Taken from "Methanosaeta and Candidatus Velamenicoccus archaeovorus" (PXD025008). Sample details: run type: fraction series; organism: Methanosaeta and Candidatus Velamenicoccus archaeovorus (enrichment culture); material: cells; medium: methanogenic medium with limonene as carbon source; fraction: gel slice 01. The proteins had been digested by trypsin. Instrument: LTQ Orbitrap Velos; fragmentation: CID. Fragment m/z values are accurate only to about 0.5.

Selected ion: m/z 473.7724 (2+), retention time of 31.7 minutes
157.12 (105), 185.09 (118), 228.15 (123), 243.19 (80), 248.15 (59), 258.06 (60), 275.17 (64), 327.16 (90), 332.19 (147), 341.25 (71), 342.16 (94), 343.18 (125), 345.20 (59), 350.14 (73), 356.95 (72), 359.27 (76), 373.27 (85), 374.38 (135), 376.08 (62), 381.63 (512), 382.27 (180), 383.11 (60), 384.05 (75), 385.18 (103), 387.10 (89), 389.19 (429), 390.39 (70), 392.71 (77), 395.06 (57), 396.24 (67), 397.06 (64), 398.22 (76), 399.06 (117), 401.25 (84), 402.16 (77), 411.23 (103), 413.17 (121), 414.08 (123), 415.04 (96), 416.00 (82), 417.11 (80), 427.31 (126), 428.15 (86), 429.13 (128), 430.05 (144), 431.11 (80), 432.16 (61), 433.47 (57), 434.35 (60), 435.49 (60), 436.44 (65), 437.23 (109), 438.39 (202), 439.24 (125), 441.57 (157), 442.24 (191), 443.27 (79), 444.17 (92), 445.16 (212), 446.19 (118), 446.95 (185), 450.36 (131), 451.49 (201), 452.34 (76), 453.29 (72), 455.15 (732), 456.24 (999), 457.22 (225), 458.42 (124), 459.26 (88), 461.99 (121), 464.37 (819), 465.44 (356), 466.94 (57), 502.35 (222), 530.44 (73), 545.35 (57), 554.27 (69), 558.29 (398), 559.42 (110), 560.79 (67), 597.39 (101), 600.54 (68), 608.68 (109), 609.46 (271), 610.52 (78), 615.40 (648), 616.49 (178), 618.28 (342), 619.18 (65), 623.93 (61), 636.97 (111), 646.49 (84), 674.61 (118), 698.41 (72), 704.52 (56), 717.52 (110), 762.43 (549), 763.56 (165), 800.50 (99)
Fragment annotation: 157.12 [a2], 185.09 [b2], 275.17 [y2], 332.19 [b3], 381.63 [y6^2+], 389.19 [y3], 390.39 [y3 iso1], 438.39 [y7^2+], 502.35 [y4], 558.29 [b5], 559.42 [b5 iso1], 615.40 [y5], 616.49 [y5 iso1], 762.43 [y6], 763.56 [y6 iso1], 800.50 [b7]
Assignment: ALM[+15.9949]LLNQK [almost certain, 99%]
Mods: oxidation on M3
Molecular formula: C41H75N11O12S
Monoisotopic mass: 945.5317 Da
Mass error: -1.6 ppm
Matched intensity: 27%
Backbone bonds with an ion: 7 of 7
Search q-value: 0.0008
Observed mass: 945.530 Da
Residues whose order the peaks leave open: none